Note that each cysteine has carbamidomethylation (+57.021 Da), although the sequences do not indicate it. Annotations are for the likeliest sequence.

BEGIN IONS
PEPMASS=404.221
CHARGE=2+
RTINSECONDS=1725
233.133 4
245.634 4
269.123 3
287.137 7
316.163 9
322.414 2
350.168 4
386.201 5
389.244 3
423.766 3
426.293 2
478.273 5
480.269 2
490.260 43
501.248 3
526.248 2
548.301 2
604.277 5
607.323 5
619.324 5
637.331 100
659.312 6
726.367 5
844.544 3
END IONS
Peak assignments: 637.331: y(5) | 490.260: y(4) | 287.137: y(2)-NH3 | 386.201: y(3)-NH3 | 619.324: y(5)-H2O | 245.634: y(4) 2+
Proposed peptide: GIFSVER
Posterior probability: 0.75
Runners-up: nothing close

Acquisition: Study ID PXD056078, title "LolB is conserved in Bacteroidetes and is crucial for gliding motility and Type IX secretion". The sample derives from Flavobacterium johnsoniae. The digestion used trypsin. Acquired on timsTOF Pro.